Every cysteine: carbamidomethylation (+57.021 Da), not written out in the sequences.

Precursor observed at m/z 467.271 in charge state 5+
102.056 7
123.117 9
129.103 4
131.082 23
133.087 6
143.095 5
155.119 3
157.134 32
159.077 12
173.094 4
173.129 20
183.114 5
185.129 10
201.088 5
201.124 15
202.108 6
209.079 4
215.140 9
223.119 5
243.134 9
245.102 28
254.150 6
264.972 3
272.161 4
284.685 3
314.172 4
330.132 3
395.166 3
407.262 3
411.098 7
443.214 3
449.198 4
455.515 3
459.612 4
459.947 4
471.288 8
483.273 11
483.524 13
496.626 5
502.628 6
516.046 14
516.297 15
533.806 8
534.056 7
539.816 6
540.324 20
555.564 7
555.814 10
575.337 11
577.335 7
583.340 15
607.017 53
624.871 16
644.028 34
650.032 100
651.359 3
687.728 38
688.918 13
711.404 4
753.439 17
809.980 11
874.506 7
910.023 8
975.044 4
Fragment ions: immonium E 102.056 | SA-CO internal 131.082 | AI-CO internal 157.134 | SA internal 159.077 | EA-CO internal 173.094 | a2 173.129 | b2-H2O 183.114 | AI internal 185.129 | EA internal 201.088 | b2 201.124 | IE-CO internal 215.140 | IE internal 243.134 | b3-H2O 254.150 | b3 272.161 | AIE internal 314.172 | EAE internal 330.132 | y7²⁺ 407.262 | IEAE internal 443.214 | y12³⁺ 459.612 | y12³⁺ 13C 459.947 | y8²⁺ 471.288 | y13³⁺ 502.628 | y9²⁺ 539.816 | y14³⁺ 540.324 | y10²⁺ 575.337 | y15³⁺ 583.340 | y16³⁺ 607.017 | y11²⁺ 624.871 | y17³⁺ 650.032 | y18³⁺ 687.728 | y12²⁺ 688.918 | y19³⁺ 711.404 | y13²⁺ 753.439 | y14²⁺ 809.980 | y15²⁺ 874.506 | y16²⁺ 910.023
Leading candidate: LSAIEAELEKVAHQLQALRRG
Probability correct: 0.99
Monoisotopic mass: 2331.3023 Da; Bond coverage: 13 of 20; From protein: Chromogranin-A (CHGA, P10645); Position in protein: 437-457; Protein's organism: Homo sapiens; Stretches of unproven order: L1-S2, L15-G21

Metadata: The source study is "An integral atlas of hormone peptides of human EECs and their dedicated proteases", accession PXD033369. Organism of origin: Homo sapiens. Experimental condition: genotype: wild type. There was no protease digestion in this experiment. These spectra were measured on Orbitrap Exploris 480.